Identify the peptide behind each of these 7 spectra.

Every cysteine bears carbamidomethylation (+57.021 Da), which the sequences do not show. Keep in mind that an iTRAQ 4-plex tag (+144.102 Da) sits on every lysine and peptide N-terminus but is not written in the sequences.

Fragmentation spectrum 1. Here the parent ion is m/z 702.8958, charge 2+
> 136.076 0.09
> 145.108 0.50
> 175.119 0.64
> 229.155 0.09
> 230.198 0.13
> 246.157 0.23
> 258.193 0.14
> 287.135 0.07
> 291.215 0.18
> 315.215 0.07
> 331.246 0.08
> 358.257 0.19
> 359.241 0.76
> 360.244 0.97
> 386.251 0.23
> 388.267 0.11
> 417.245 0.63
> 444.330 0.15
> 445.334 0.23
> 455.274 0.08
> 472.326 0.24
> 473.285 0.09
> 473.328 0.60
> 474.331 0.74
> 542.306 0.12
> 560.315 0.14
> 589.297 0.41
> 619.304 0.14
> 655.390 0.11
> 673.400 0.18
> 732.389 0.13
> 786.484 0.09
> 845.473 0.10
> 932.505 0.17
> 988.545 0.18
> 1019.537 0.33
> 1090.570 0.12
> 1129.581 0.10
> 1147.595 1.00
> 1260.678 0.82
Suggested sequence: IGASSLLSDIER - 99%
Calculated monoisotopic mass: 1403.7742 Da
Precursor mass error: +2.0 ppm
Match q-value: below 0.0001
Protein match: Deoxyribose-phosphate aldolase (Dera, Q91YP3)
Location: 288-299
Residues whose order the peaks leave open: S8-D9, I10-E11
Marked peaks:
> 136.076 0.09 [none]
> 145.108 0.50 [whole tag]
> 175.119 0.64 [y1+]
> 229.155 0.09 [none]
> 230.198 0.13 [a1+]
> 246.157 0.23 [none]
> 258.193 0.14 [b1+]
> 287.135 0.07 [y2-NH3+]
> 291.215 0.18 [none]
> 315.215 0.07 [b2+]
> 331.246 0.08 [none]
> 358.257 0.19 [a3+]
> 359.241 0.76 [none]
> 360.244 0.97 [none]
> 386.251 0.23 [b3+]
> 388.267 0.11 [none]
> 417.245 0.63 [y3+]
> 444.330 0.15 [none]
> 445.334 0.23 [none]
> 455.274 0.08 [b4-H2O+]
> 472.326 0.24 [none]
> 473.285 0.09 [b4+]
> 473.328 0.60 [none]
> 474.331 0.74 [none]
> 542.306 0.12 [b5-H2O+]
> 560.315 0.14 [b5+]
> 589.297 0.41 [none]
> 619.304 0.14 [y5+]
> 655.390 0.11 [b6-H2O+]
> 673.400 0.18 [b6+]
> 732.389 0.13 [y6+]
> 786.484 0.09 [b7+]
> 845.473 0.10 [y7+]
> 932.505 0.17 [y8+]
> 988.545 0.18 [b9+]
> 1019.537 0.33 [y9+]
> 1090.570 0.12 [y10+]
> 1129.581 0.10 [y11-H2O+]
> 1147.595 1.00 [y11+]
> 1260.678 0.82 [none]

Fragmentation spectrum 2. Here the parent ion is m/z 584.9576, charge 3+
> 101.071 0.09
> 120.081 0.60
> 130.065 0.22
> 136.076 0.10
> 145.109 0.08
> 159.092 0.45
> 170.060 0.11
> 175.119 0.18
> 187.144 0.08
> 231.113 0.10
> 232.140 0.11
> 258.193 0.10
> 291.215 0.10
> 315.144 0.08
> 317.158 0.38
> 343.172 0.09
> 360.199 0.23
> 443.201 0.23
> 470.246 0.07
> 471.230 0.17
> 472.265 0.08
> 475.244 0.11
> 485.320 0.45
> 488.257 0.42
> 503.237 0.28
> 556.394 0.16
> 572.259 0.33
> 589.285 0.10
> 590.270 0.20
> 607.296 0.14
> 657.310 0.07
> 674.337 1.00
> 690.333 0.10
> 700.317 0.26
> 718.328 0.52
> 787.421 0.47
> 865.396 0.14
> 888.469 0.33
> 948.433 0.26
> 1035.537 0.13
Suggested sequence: GDWSQFTLWQQGR - 99%
Calculated monoisotopic mass: 1751.8502 Da
Precursor mass error: +0.5 ppm
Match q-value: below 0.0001
Protein match: Aspartyl/asparaginyl beta-hydroxylase (Asph, Q8BSY0)
Location: 606-618
Residues whose order the peaks leave open: G1-D2
Marked peaks:
> 101.071 0.09 [imm. Q]
> 120.081 0.60 [imm. F]
> 130.065 0.22 [none]
> 136.076 0.10 [none]
> 145.109 0.08 [whole tag]
> 159.092 0.45 [imm. W]
> 170.060 0.11 [none]
> 175.119 0.18 [y1+]
> 187.144 0.08 [none]
> 231.113 0.10 [none]
> 232.140 0.11 [y2+]
> 258.193 0.10 [none]
> 291.215 0.10 [none]
> 315.144 0.08 [internal-WQ]
> 317.158 0.38 [b2+]
> 343.172 0.09 [y3-NH3+]
> 360.199 0.23 [y3+]
> 443.201 0.23 [internal-WQQ]
> 470.246 0.07 [y4-H2O+]
> 471.230 0.17 [y4-NH3+]
> 472.265 0.08 [none]
> 475.244 0.11 [a3+]
> 485.320 0.45 [none]
> 488.257 0.42 [y4+]
> 503.237 0.28 [b3+]
> 556.394 0.16 [none]
> 572.259 0.33 [b4-H2O+]
> 589.285 0.10 [none]
> 590.270 0.20 [b4+]
> 607.296 0.14 [none]
> 657.310 0.07 [y5-NH3+]
> 674.337 1.00 [y5+]
> 690.333 0.10 [a5+]
> 700.317 0.26 [b5-H2O+]
> 718.328 0.52 [b5+]
> 787.421 0.47 [y6+]
> 865.396 0.14 [b6+]
> 888.469 0.33 [y7+]
> 948.433 0.26 [b7-H2O+]
> 1035.537 0.13 [y8+]

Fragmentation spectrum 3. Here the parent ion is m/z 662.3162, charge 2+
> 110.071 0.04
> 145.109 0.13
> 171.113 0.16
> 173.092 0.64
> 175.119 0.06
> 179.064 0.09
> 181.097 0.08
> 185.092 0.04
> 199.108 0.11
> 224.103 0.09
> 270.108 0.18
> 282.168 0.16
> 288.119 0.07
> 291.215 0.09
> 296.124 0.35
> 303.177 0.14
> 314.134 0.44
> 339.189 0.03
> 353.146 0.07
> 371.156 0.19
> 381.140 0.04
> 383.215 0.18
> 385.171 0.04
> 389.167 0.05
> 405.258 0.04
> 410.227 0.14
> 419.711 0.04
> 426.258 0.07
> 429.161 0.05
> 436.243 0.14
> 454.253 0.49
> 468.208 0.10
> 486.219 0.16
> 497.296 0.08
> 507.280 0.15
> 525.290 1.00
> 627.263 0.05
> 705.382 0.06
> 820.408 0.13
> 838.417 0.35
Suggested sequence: HTAAPTDPTDGP - 99%
Calculated monoisotopic mass: 1322.6224 Da
Precursor mass error: -3.5 ppm
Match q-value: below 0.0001
Protein match: Proteolipid protein 2 (Plp2, Q9R1Q7)
Location: 141-152
Residues whose order the peaks leave open: P5-D7, G11-P12
Marked peaks:
> 110.071 0.04 [imm. H]
> 145.109 0.13 [whole tag]
> 171.113 0.16 [internal-PT-CO]
> 173.092 0.64 [y2+]
> 175.119 0.06 [none]
> 179.064 0.09 [none]
> 181.097 0.08 [internal-PT-H2O]
> 185.092 0.04 [none]
> 199.108 0.11 [internal-PT]
> 224.103 0.09 [none]
> 270.108 0.18 [y3-H2O+]
> 282.168 0.16 [b1+]
> 288.119 0.07 [y3+]
> 291.215 0.09 [none]
> 296.124 0.35 [internal-PTD-H2O]
> 303.177 0.14 [none]
> 314.134 0.44 [internal-PTD]
> 339.189 0.03 [none]
> 353.146 0.07 [none]
> 371.156 0.19 [y4-H2O+]
> 381.140 0.04 [none]
> 383.215 0.18 [b2+]
> 385.171 0.04 [internal-APTD]
> 389.167 0.05 [y4+]
> 405.258 0.04 [none]
> 410.227 0.14 [none]
> 419.711 0.04 [b7++]
> 426.258 0.07 [a3+]
> 429.161 0.05 [internal-DPTD]
> 436.243 0.14 [b3-H2O+]
> 454.253 0.49 [b3+]
> 468.208 0.10 [y5-H2O+]
> 486.219 0.16 [y5+]
> 497.296 0.08 [a4+]
> 507.280 0.15 [b4-H2O+]
> 525.290 1.00 [b4+]
> 627.263 0.05 [internal-PTDPTD]
> 705.382 0.06 [b6-H2O+]
> 820.408 0.13 [b7-H2O+]
> 838.417 0.35 [b7+]

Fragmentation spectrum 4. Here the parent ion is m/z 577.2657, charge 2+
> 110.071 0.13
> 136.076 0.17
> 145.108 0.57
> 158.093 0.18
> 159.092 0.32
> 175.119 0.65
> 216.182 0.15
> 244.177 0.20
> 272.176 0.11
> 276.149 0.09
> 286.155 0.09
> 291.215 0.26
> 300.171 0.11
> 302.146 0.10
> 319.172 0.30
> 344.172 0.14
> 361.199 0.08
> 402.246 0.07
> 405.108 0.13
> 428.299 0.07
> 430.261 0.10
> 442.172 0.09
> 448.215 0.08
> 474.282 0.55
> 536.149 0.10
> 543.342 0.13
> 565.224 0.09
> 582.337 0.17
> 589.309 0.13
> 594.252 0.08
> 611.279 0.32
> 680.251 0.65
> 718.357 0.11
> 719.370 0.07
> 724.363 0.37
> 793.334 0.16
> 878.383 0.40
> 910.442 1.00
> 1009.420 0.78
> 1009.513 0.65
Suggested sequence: MCEDLWR - 99%
Calculated monoisotopic mass: 1152.5178 Da
Precursor mass error: -0.8 ppm
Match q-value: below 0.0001
Protein match: UDP-glucose 4-epimerase (Gale, Q8R059)
Location: 328-334
Residues whose order the peaks leave open: none
Marked peaks:
> 110.071 0.13 [none]
> 136.076 0.17 [none]
> 145.108 0.57 [whole tag]
> 158.093 0.18 [y1-NH3+]
> 159.092 0.32 [imm. W]
> 175.119 0.65 [y1+]
> 216.182 0.15 [none]
> 244.177 0.20 [none]
> 272.176 0.11 [none]
> 276.149 0.09 [b1+]
> 286.155 0.09 [y4-H2O++]
> 291.215 0.26 [none]
> 300.171 0.11 [none]
> 302.146 0.10 [none]
> 319.172 0.30 [none]
> 344.172 0.14 [y2-NH3+]
> 361.199 0.08 [y2+]
> 402.246 0.07 [none]
> 405.108 0.13 [internal-CED]
> 428.299 0.07 [none]
> 430.261 0.10 [none]
> 442.172 0.09 [none]
> 448.215 0.08 [none]
> 474.282 0.55 [y3+]
> 536.149 0.10 [none]
> 543.342 0.13 [none]
> 565.224 0.09 [b3+]
> 582.337 0.17 [none]
> 589.309 0.13 [y4+]
> 594.252 0.08 [none]
> 611.279 0.32 [none]
> 680.251 0.65 [b4+]
> 718.357 0.11 [y5+]
> 719.370 0.07 [none]
> 724.363 0.37 [none]
> 793.334 0.16 [b5+]
> 878.383 0.40 [y6+]
> 910.442 1.00 [none]
> 1009.420 0.78 [none]
> 1009.513 0.65 [none]

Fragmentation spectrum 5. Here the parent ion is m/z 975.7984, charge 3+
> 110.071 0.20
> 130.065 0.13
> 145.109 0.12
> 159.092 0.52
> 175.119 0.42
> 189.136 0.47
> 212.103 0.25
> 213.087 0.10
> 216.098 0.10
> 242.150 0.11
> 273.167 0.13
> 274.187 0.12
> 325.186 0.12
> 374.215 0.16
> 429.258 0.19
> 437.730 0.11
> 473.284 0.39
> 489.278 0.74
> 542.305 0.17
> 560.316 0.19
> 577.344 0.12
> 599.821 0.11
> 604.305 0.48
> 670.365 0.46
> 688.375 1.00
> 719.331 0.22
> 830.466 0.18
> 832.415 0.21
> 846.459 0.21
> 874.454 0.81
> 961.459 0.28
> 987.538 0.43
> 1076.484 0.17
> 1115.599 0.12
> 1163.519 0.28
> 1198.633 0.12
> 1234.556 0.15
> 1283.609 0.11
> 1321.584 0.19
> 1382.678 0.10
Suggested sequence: QTVSQWLQTLSGMSASDELDDSQVR - 90%
Calculated monoisotopic mass: 2924.3944 Da
Precursor mass error: -7.2 ppm
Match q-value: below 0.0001
Protein match: Vacuolar protein sorting-associated protein 28 homolog (Vps28, Q9D1C8)
Location: 178-202
Residues whose order the peaks leave open: T9-M13, S22-Q23
Marked peaks:
> 110.071 0.20 [none]
> 130.065 0.13 [none]
> 145.109 0.12 [whole tag]
> 159.092 0.52 [imm. W]
> 175.119 0.42 [y1+]
> 189.136 0.47 [none]
> 212.103 0.25 [none]
> 213.087 0.10 [none]
> 216.098 0.10 [internal-SQ]
> 242.150 0.11 [internal-LQ]
> 273.167 0.13 [b1+]
> 274.187 0.12 [y2+]
> 325.186 0.12 [none]
> 374.215 0.16 [b2+]
> 429.258 0.19 [none]
> 437.730 0.11 [none]
> 473.284 0.39 [b3+]
> 489.278 0.74 [y4+]
> 542.305 0.17 [b4-H2O+]
> 560.316 0.19 [b4+]
> 577.344 0.12 [none]
> 599.821 0.11 [none]
> 604.305 0.48 [y5+]
> 670.365 0.46 [b5-H2O+]
> 688.375 1.00 [b5+]
> 719.331 0.22 [y6+]
> 830.466 0.18 [none]
> 832.415 0.21 [y7+]
> 846.459 0.21 [a6+]
> 874.454 0.81 [b6+]
> 961.459 0.28 [y8+]
> 987.538 0.43 [b7+]
> 1076.484 0.17 [y9+]
> 1115.599 0.12 [b8+]
> 1163.519 0.28 [y10+]
> 1198.633 0.12 [b9-H2O+]
> 1234.556 0.15 [y11+]
> 1283.609 0.11 [none]
> 1321.584 0.19 [y12+]
> 1382.678 0.10 [none]

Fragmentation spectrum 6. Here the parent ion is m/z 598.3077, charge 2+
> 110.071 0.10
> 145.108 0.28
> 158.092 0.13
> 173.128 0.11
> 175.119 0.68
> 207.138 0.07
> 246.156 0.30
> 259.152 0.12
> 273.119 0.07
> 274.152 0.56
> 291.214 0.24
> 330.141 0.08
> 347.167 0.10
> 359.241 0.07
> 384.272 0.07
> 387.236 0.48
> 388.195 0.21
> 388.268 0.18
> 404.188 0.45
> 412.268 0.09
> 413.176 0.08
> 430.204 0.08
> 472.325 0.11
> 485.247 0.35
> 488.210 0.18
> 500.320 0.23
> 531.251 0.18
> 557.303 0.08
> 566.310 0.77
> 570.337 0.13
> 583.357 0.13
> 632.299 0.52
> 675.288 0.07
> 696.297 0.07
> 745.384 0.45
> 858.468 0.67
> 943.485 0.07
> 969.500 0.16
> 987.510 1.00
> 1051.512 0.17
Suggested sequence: ELLTTM[Oxidation]GDR - 99%
Calculated monoisotopic mass: 1194.6036 Da
Precursor mass error: -2.3 ppm
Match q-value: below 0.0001
Residues whose order the peaks leave open: T4-M6, G7-D8
Marked peaks:
> 110.071 0.10 [none]
> 145.108 0.28 [whole tag]
> 158.092 0.13 [y1-NH3+]
> 173.128 0.11 [none]
> 175.119 0.68 [y1+]
> 207.138 0.07 [none]
> 246.156 0.30 [a1+]
> 259.152 0.12 [none]
> 273.119 0.07 [y2-NH3+]
> 274.152 0.56 [b1+]
> 291.214 0.24 [none]
> 330.141 0.08 [y3-NH3+]
> 347.167 0.10 [y3+]
> 359.241 0.07 [a2+]
> 384.272 0.07 [none]
> 387.236 0.48 [b2+]
> 388.195 0.21 [none]
> 388.268 0.18 [none]
> 404.188 0.45 [none]
> 412.268 0.09 [none]
> 413.176 0.08 [none]
> 430.204 0.08 [y4-CH4SO+]
> 472.325 0.11 [a3+]
> 485.247 0.35 [none]
> 488.210 0.18 [none]
> 500.320 0.23 [b3+]
> 531.251 0.18 [y5-CH4SO+]
> 557.303 0.08 [none]
> 566.310 0.77 [parent-CH4SO++]
> 570.337 0.13 [none]
> 583.357 0.13 [b4-H2O+]
> 632.299 0.52 [y6-CH4SO+]
> 675.288 0.07 [none]
> 696.297 0.07 [y6+]
> 745.384 0.45 [y7-CH4SO+]
> 858.468 0.67 [y8-CH4SO+]
> 943.485 0.07 [none]
> 969.500 0.16 [none]
> 987.510 1.00 [none]
> 1051.512 0.17 [none]

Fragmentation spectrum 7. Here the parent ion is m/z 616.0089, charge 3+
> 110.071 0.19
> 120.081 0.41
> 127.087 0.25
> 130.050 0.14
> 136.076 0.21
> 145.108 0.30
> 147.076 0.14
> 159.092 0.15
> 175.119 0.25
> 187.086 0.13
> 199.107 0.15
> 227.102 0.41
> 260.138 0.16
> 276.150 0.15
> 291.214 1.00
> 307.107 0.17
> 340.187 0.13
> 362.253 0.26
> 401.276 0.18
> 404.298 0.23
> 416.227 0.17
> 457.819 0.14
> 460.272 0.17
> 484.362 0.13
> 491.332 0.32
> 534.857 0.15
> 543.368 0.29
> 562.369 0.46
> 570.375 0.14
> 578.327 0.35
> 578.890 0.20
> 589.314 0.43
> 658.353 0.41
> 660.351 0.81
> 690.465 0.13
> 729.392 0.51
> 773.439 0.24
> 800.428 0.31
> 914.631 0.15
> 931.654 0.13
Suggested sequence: AEALEAAIQNLSEAK - 99%
Calculated monoisotopic mass: 1845.0087 Da
Precursor mass error: -2.1 ppm
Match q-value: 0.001
Protein match: Anaphase-promoting complex subunit 5 (Anapc5, Q8BTZ4)
Location: 669-683
Residues whose order the peaks leave open: A1-A3, L4-E5, I8-L11, S12-E13
Marked peaks:
> 110.071 0.19 [none]
> 120.081 0.41 [none]
> 127.087 0.25 [none]
> 130.050 0.14 [none]
> 136.076 0.21 [none]
> 145.108 0.30 [whole tag]
> 147.076 0.14 [none]
> 159.092 0.15 [none]
> 175.119 0.25 [none]
> 187.086 0.13 [none]
> 199.107 0.15 [none]
> 227.102 0.41 [none]
> 260.138 0.16 [none]
> 276.150 0.15 [none]
> 291.214 1.00 [y1+]
> 307.107 0.17 [none]
> 340.187 0.13 [none]
> 362.253 0.26 [y2+]
> 401.276 0.18 [none]
> 404.298 0.23 [none]
> 416.227 0.17 [b3+]
> 457.819 0.14 [none]
> 460.272 0.17 [none]
> 484.362 0.13 [none]
> 491.332 0.32 [none]
> 534.857 0.15 [none]
> 543.368 0.29 [none]
> 562.369 0.46 [none]
> 570.375 0.14 [none]
> 578.327 0.35 [y4+]
> 578.890 0.20 [none]
> 589.314 0.43 [none]
> 658.353 0.41 [b5+]
> 660.351 0.81 [none]
> 690.465 0.13 [none]
> 729.392 0.51 [b6+]
> 773.439 0.24 [none]
> 800.428 0.31 [b7+]
> 914.631 0.15 [none]
> 931.654 0.13 [none]

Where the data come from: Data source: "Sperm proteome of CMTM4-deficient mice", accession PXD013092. The sample analysed here came from Mus musculus. The sample: material: sperm; itraq mix: Cmtm4 knockout and wild type. Cleavage enzyme: trypsin. Acquisition instrument: Q Exactive.